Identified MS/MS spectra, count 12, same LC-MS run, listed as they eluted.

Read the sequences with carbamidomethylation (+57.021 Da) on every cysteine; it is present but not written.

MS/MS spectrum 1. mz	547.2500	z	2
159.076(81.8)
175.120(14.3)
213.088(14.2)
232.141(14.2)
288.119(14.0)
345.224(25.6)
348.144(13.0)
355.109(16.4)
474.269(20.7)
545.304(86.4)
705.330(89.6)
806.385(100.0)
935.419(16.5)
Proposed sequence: SAETCAELGR, probability 99%
Modifications: only the fixed ones
Error: -1.4 ppm
Intensity explained: 91%
Backbone bonds with an ion: 8 of 9
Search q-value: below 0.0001
Residues whose order the peaks leave open: S1-A2
Annotated peaks:
159.076(81.8) [b_2]
175.120(14.3) [y_1]
213.088(14.2) [?]
232.141(14.2) [y_2]
288.119(14.0) [b_3]
345.224(25.6) [y_3]
348.144(13.0) [?]
355.109(16.4) [?]
474.269(20.7) [y_4]
545.304(86.4) [y_5]
705.330(89.6) [y_6]
806.385(100.0) [y_7]
935.419(16.5) [y_8]

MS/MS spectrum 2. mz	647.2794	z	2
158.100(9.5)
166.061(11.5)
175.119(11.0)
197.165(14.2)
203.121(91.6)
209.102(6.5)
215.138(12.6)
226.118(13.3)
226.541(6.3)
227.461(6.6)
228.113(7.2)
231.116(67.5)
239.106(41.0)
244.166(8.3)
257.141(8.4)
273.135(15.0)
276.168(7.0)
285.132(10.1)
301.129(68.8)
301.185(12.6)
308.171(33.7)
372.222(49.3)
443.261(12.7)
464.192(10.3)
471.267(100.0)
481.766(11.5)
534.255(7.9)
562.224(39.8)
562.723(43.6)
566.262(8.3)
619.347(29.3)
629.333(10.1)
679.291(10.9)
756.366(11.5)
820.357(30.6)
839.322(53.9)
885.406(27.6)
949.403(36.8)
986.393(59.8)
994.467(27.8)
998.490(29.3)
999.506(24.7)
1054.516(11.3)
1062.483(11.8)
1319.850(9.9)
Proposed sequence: VAHFCSMCGPK, probability 99%
Modifications: only the fixed ones
Error: -1.7 ppm
Intensity explained: 23%
Backbone bonds with an ion: 6 of 10
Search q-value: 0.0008
Residues whose order the peaks leave open: V1-A2, S6-C8, P10-K11
Annotated peaks:
158.100(9.5) [?]
166.061(11.5) [?]
175.119(11.0) [?]
197.165(14.2) [?]
203.121(91.6) [?]
209.102(6.5) [?]
215.138(12.6) [?]
226.118(13.3) [?]
226.541(6.3) [?]
227.461(6.6) [?]
228.113(7.2) [?]
231.116(67.5) [?]
239.106(41.0) [?]
244.166(8.3) [y_2]
257.141(8.4) [?]
273.135(15.0) [?]
276.168(7.0) [?]
285.132(10.1) [?]
301.129(68.8) [?]
301.185(12.6) [y_3]
308.171(33.7) [b_3]
372.222(49.3) [?]
443.261(12.7) [?]
464.192(10.3) [?]
471.267(100.0) [?]
481.766(11.5) [?]
534.255(7.9) [?]
562.224(39.8) [y_9^2+]
562.723(43.6) [y_9^2+ isotope]
566.262(8.3) [?]
619.347(29.3) [?]
629.333(10.1) [?]
679.291(10.9) [y_6]
756.366(11.5) [?]
820.357(30.6) [?]
839.322(53.9) [y_7]
885.406(27.6) [?]
949.403(36.8) [?]
986.393(59.8) [y_8]
994.467(27.8) [?]
998.490(29.3) [?]
999.506(24.7) [?]
1054.516(11.3) [?]
1062.483(11.8) [?]
1319.850(9.9) [?]
Probable co-eluting peptide: MVIESM(+15.99)DPQAR (2+, m/z 646.80): y_1 175.119, b_2 231.116, y_4 471.267, y_7 820.357, y_8 949.403, y_9 1062.483

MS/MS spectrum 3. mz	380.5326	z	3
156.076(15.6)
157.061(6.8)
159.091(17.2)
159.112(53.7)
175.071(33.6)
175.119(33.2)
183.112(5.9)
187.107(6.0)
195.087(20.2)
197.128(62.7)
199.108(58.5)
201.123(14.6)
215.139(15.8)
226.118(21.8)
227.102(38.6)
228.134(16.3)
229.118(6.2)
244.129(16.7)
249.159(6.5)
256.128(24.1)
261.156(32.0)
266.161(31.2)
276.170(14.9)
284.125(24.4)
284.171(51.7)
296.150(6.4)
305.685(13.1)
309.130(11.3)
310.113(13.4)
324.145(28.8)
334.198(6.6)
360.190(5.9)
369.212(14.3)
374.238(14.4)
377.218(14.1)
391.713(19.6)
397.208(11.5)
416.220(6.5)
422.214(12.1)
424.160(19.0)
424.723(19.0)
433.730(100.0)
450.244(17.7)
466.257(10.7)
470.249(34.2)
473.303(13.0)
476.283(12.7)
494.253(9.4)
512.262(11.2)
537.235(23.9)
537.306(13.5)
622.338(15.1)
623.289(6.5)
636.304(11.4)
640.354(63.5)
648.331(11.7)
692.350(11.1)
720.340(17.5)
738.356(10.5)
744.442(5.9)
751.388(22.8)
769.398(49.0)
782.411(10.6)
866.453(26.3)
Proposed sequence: SSVPEGLWHK, probability 99%
Modifications: none
Error: -1.0 ppm
Intensity explained: 39%
Backbone bonds with an ion: 6 of 9
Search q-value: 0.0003
Residues whose order the peaks leave open: G6-L7, H9-K10
Annotated peaks:
156.076(15.6) [?]
157.061(6.8) [b_2-H2O]
159.091(17.2) [immonium W]
159.112(53.7) [?]
175.071(33.6) [b_2]
175.119(33.2) [?]
183.112(5.9) [?]
187.107(6.0) [?]
195.087(20.2) [?]
197.128(62.7) [?]
199.108(58.5) [?]
201.123(14.6) [?]
215.139(15.8) [?]
226.118(21.8) [?]
227.102(38.6) [?]
228.134(16.3) [?]
229.118(6.2) [?]
244.129(16.7) [?]
249.159(6.5) [?]
256.128(24.1) [b_3-H2O]
261.156(32.0) [?]
266.161(31.2) [y_2-H2O]
276.170(14.9) [?]
284.125(24.4) [int PEG]
284.171(51.7) [y_2]
296.150(6.4) [?]
305.685(13.1) [?]
309.130(11.3) [?]
310.113(13.4) [?]
324.145(28.8) [?]
334.198(6.6) [?]
360.190(5.9) [?]
369.212(14.3) [?]
374.238(14.4) [?]
377.218(14.1) [?]
391.713(19.6) [?]
397.208(11.5) [int PEGL]
416.220(6.5) [?]
422.214(12.1) [?]
424.160(19.0) [?]
424.723(19.0) [y_7-H2O^2+]
433.730(100.0) [y_7^2+]
450.244(17.7) [?]
466.257(10.7) [?]
470.249(34.2) [y_3]
473.303(13.0) [?]
476.283(12.7) [?]
494.253(9.4) [int GLWH]
512.262(11.2) [?]
537.235(23.9) [?]
537.306(13.5) [?]
622.338(15.1) [?]
623.289(6.5) [?]
636.304(11.4) [?]
640.354(63.5) [y_5]
648.331(11.7) [?]
692.350(11.1) [?]
720.340(17.5) [?]
738.356(10.5) [?]
744.442(5.9) [?]
751.388(22.8) [y_6-H2O]
769.398(49.0) [y_6]
782.411(10.6) [?]
866.453(26.3) [y_7]

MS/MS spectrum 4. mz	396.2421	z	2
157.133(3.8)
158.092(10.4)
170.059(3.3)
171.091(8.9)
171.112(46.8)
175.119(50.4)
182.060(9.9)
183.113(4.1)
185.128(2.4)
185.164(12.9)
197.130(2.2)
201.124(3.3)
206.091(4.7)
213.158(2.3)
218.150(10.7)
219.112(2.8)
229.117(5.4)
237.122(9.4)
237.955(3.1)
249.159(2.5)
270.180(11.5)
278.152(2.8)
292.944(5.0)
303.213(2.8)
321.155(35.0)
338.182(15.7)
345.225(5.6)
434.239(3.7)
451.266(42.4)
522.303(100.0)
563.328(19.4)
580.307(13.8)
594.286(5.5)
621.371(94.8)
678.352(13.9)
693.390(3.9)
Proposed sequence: GIVAIYR, probability 99%
Modifications: none
Error: -0.6 ppm
Intensity explained: 75%
Backbone bonds with an ion: 5 of 6
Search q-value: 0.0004
Residues whose order the peaks leave open: G1-I2
Annotated peaks:
157.133(3.8) [int AI-CO]
158.092(10.4) [y_1-NH3]
170.059(3.3) [?]
171.091(8.9) [?]
171.112(46.8) [b_2]
175.119(50.4) [y_1]
182.060(9.9) [?]
183.113(4.1) [?]
185.128(2.4) [int AI]
185.164(12.9) [int IV-CO]
197.130(2.2) [?]
201.124(3.3) [?]
206.091(4.7) [?]
213.158(2.3) [int IV]
218.150(10.7) [?]
219.112(2.8) [?]
229.117(5.4) [?]
237.122(9.4) [?]
237.955(3.1) [?]
249.159(2.5) [?]
270.180(11.5) [b_3]
278.152(2.8) [?]
292.944(5.0) [?]
303.213(2.8) [?]
321.155(35.0) [y_2-NH3]
338.182(15.7) [y_2]
345.225(5.6) [?]
434.239(3.7) [y_3-NH3]
451.266(42.4) [y_3]
522.303(100.0) [y_4]
563.328(19.4) [?]
580.307(13.8) [?]
594.286(5.5) [?]
621.371(94.8) [y_5]
678.352(13.9) [?]
693.390(3.9) [?]

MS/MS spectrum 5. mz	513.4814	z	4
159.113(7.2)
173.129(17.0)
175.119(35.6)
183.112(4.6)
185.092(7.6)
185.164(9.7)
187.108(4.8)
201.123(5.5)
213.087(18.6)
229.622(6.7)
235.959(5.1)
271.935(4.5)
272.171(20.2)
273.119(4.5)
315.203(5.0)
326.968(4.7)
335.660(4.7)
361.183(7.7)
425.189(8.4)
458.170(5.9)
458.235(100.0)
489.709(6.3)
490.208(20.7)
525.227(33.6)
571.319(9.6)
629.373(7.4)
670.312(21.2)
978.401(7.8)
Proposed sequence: TVHHMQDEAANFPDPADR, probability 90%
Modifications: none
Error: +0.1 ppm
Intensity explained: 73%
Backbone bonds with an ion: 8 of 17
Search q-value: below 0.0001
Residues whose order the peaks leave open: T1-V2, H3-D7, A10-F12, P13-D14, A16-D17
Annotated peaks:
159.113(7.2) [?]
173.129(17.0) [a_2]
175.119(35.6) [y_1]
183.112(4.6) [b_2-H2O]
185.092(7.6) [int PD-CO]
185.164(9.7) [?]
187.108(4.8) [?]
201.123(5.5) [b_2]
213.087(18.6) [int PD]
229.622(6.7) [y_4^2+]
235.959(5.1) [?]
271.935(4.5) [?]
272.171(20.2) [?]
273.119(4.5) [y_2-NH3]
315.203(5.0) [?]
326.968(4.7) [?]
335.660(4.7) [y_6^2+]
361.183(7.7) [y_3]
425.189(8.4) [b_7^2+]
458.170(5.9) [?]
458.235(100.0) [y_4]
489.709(6.3) [b_8^2+]
490.208(20.7) [?]
525.227(33.6) [b_9^2+]
571.319(9.6) [?]
629.373(7.4) [?]
670.312(21.2) [y_6]
978.401(7.8) [b_8]

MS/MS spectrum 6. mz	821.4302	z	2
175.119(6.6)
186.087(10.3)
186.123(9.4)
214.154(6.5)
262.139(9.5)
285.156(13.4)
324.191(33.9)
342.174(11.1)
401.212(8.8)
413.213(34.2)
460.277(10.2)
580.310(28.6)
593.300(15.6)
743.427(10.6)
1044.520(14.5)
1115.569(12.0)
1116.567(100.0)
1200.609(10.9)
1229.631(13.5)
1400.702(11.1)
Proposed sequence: NVQALPPTLDGYPTR, probability 90%
Modifications: none
Error: -3.9 ppm
Intensity explained: 51%
Backbone bonds with an ion: 5 of 14
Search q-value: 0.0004
Residues whose order the peaks leave open: N1-Q3, P6-D10, G11-T14
Annotated peaks:
175.119(6.6) [y_1]
186.087(10.3) [?]
186.123(9.4) [a_2]
214.154(6.5) [?]
262.139(9.5) [?]
285.156(13.4) [?]
324.191(33.9) [?]
342.174(11.1) [b_3]
401.212(8.8) [?]
413.213(34.2) [b_4]
460.277(10.2) [?]
580.310(28.6) [?]
593.300(15.6) [y_5]
743.427(10.6) [?]
1044.520(14.5) [?]
1115.569(12.0) [?]
1116.567(100.0) [y_10]
1200.609(10.9) [?]
1229.631(13.5) [y_11]
1400.702(11.1) [?]

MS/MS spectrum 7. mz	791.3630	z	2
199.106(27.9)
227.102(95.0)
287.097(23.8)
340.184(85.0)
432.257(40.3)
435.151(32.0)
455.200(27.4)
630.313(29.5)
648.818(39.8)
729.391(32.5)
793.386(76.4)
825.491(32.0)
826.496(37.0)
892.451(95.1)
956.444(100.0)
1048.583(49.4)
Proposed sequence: DGNPEIYVM(+15.99)DLGSR, probability 90%
Modifications: oxidation on M9
Error: -1.7 ppm
Intensity explained: 55%
Backbone bonds with an ion: 4 of 13
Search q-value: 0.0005
Residues whose order the peaks leave open: D1-N3, P4-I6, V8-D10, L11-R14
Annotated peaks:
199.106(27.9) [?]
227.102(95.0) [?]
287.097(23.8) [b_3]
340.184(85.0) [int PEI]
432.257(40.3) [y_4]
435.151(32.0) [?]
455.200(27.4) [?]
630.313(29.5) [?]
648.818(39.8) [?]
729.391(32.5) [y_7-CH4SO]
793.386(76.4) [y_7]
825.491(32.0) [?]
826.496(37.0) [?]
892.451(95.1) [y_8-CH4SO]
956.444(100.0) [y_8]
1048.583(49.4) [?]

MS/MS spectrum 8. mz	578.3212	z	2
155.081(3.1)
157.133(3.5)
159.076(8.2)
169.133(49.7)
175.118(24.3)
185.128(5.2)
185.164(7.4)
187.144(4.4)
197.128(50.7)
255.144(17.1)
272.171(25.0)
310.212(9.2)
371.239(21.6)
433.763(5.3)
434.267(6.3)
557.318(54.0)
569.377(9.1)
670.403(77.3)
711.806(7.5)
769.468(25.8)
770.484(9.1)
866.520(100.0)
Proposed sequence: TGMPVLWVPR, probability 99%
Modifications: none
Error: +0.7 ppm
Intensity explained: 89%
Backbone bonds with an ion: 8 of 9
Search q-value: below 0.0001
Residues whose order the peaks leave open: T1-G2
Annotated peaks:
155.081(3.1) [?]
157.133(3.5) [?]
159.076(8.2) [b_2]
169.133(49.7) [int PV-CO]
175.118(24.3) [y_1]
185.128(5.2) [?]
185.164(7.4) [?]
187.144(4.4) [?]
197.128(50.7) [int PV]
255.144(17.1) [y_2-NH3]
272.171(25.0) [y_2]
310.212(9.2) [int PVL]
371.239(21.6) [y_3]
433.763(5.3) [y_7^2+]
434.267(6.3) [?]
557.318(54.0) [y_4]
569.377(9.1) [?]
670.403(77.3) [y_5]
711.806(7.5) [?]
769.468(25.8) [y_6]
770.484(9.1) [?]
866.520(100.0) [y_7]

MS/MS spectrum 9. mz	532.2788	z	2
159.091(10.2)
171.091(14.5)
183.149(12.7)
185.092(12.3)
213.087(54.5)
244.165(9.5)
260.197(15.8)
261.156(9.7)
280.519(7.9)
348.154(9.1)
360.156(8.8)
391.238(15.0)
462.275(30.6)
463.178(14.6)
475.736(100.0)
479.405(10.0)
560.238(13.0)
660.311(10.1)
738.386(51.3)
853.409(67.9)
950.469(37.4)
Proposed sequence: LPDFEAMLK, probability 99%
Modifications: none
Error: +1.0 ppm
Intensity explained: 83%
Backbone bonds with an ion: 6 of 8
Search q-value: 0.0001
Residues whose order the peaks leave open: F4-E5, L8-K9
Annotated peaks:
159.091(10.2) [?]
171.091(14.5) [?]
183.149(12.7) [a_2]
185.092(12.3) [int PD-CO]
213.087(54.5) [int PD]
244.165(9.5) [?]
260.197(15.8) [y_2]
261.156(9.7) [?]
280.519(7.9) [?]
348.154(9.1) [int FEA]
360.156(8.8) [int PDF]
391.238(15.0) [y_3]
462.275(30.6) [y_4]
463.178(14.6) [?]
475.736(100.0) [y_8^2+]
479.405(10.0) [?]
560.238(13.0) [int PDFEA]
660.311(10.1) [?]
738.386(51.3) [y_6]
853.409(67.9) [y_7]
950.469(37.4) [y_8]

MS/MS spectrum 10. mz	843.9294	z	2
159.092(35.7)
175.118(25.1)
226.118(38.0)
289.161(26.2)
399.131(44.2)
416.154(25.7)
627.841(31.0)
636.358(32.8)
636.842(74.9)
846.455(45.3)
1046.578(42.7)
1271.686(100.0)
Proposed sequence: WGGDPQSIETTILGGR, probability 90%
Modifications: none
Error: +4.1 ppm
Intensity explained: 62%
Backbone bonds with an ion: 4 of 15
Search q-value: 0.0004
Residues whose order the peaks leave open: W1-D4, P5-Q6, S7-L13
Annotated peaks:
159.092(35.7) [immonium W]
175.118(25.1) [y_1]
226.118(38.0) [int PQ]
289.161(26.2) [y_3]
399.131(44.2) [?]
416.154(25.7) [b_4]
627.841(31.0) [y_12-NH3^2+]
636.358(32.8) [?]
636.842(74.9) [?]
846.455(45.3) [?]
1046.578(42.7) [y_10]
1271.686(100.0) [y_12]

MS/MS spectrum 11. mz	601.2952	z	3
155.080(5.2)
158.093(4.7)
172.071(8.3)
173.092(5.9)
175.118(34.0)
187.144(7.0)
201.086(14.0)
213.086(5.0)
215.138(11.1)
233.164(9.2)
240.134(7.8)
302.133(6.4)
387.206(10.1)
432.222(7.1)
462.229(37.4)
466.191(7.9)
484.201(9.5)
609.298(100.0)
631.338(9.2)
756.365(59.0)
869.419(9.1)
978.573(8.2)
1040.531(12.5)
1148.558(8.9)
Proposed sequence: EAAETLFGNLFFSAER, probability 90%
Modifications: none
Error: -2.5 ppm
Intensity explained: 77%
Backbone bonds with an ion: 5 of 15
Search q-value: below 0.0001
Residues whose order the peaks leave open: E1-A2, A3-L10, S13-E15
Annotated peaks:
155.080(5.2) [?]
158.093(4.7) [y_1-NH3]
172.071(8.3) [int GN]
173.092(5.9) [a_2]
175.118(34.0) [y_1]
187.144(7.0) [int TL-CO]
201.086(14.0) [b_2]
213.086(5.0) [?]
215.138(11.1) [int TL]
233.164(9.2) [?]
240.134(7.8) [?]
302.133(6.4) [int AET]
387.206(10.1) [?]
432.222(7.1) [int LFGN]
462.229(37.4) [y_4]
466.191(7.9) [?]
484.201(9.5) [b_5-H2O]
609.298(100.0) [y_5]
631.338(9.2) [?]
756.365(59.0) [y_6]
869.419(9.1) [?]
978.573(8.2) [?]
1040.531(12.5) [?]
1148.558(8.9) [?]

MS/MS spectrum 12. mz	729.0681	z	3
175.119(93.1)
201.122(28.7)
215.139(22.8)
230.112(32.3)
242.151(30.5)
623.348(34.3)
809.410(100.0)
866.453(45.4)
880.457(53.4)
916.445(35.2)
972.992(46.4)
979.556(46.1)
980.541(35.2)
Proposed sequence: VPAELLENLVNLAGETSIFR, probability 90%
Modifications: none
Error: +1.6 ppm
Intensity explained: 72%
Backbone bonds with an ion: 6 of 19
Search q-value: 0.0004
Residues whose order the peaks leave open: V1-N8, V10-L12, G14-E15, T16-F19
Annotated peaks:
175.119(93.1) [y_1]
201.122(28.7) [int SI]
215.139(22.8) [?]
230.112(32.3) [?]
242.151(30.5) [int LAG]
623.348(34.3) [y_5]
809.410(100.0) [y_7]
866.453(45.4) [b_8]
880.457(53.4) [y_8]
916.445(35.2) [?]
972.992(46.4) [?]
979.556(46.1) [b_9]
980.541(35.2) [?]

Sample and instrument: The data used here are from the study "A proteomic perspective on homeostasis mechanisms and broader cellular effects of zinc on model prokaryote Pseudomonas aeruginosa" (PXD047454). The sample was obtained from Pseudomonas aeruginosa PAO1. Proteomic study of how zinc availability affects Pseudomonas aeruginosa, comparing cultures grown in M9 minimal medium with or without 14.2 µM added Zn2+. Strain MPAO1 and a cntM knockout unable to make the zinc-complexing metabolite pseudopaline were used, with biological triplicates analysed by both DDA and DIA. Sample conditions: material: cells; medium: M9 minimal medium; time: 16 h (mid-log phase). Cleaved with trypsin. Instrument | Q Exactive.